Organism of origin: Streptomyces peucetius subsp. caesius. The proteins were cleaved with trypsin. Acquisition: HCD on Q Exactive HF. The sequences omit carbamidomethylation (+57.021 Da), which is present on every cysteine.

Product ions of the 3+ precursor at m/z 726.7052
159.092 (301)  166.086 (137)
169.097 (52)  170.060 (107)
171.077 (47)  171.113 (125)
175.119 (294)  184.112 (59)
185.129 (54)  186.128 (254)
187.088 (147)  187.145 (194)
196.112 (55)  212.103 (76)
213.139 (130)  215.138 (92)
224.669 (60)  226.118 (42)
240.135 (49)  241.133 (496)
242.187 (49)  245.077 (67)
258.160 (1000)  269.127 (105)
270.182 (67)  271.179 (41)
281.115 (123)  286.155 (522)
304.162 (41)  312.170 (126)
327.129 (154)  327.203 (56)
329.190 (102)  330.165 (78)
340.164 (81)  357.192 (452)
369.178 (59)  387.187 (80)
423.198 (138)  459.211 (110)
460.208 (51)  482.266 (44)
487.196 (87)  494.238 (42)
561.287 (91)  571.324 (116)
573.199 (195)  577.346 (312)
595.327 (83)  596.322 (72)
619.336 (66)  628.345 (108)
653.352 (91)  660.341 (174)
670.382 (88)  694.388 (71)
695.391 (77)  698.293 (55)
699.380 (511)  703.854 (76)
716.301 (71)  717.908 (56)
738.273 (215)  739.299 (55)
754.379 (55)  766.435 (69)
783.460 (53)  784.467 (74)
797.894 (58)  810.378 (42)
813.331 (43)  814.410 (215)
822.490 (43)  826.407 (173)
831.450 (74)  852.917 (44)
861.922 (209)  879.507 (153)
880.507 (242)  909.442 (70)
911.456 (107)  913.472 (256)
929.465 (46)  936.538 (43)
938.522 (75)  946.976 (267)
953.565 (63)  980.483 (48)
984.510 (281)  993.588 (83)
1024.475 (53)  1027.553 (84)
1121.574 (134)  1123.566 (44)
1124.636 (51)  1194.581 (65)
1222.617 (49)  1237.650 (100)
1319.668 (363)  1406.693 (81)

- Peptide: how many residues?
  Peptide length = 22 residues.

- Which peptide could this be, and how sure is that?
  WVAVAGSTSPTHAVDAGPGLER (0.99)

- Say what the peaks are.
    159.092 imm. W
  171.113 int VA
  175.119 y1
  212.103 int GPG
  226.118 int AGP
  258.160 a2
  270.182 int VAV
  286.155 b2
  304.162 y2
  357.192 b3
  387.187 int TSPT
  423.198 int SPTH
  561.287 y11^2+
  571.324 y5
  628.345 y6
  660.341 y13^2+
  699.380 y7
  703.854 y14^2+
  754.379 y15^2+
  797.894 y16^2+
  814.410 y8
  826.407 y17^2+
  852.917 b18^2+
  861.922 y18^2+
  911.456 y19^2+
  913.472 y9
  946.976 y20^2+
  984.510 y10
  1121.574 y11
  1194.581 b12
  1222.617 y12
  1319.668 y13
  1406.693 y14
Probably mixed in: TLDEIGKVYGVTR/2 at m/z 725.90, with b2 215.138, b3 330.165, b4 459.211, y6 694.388, y8 879.507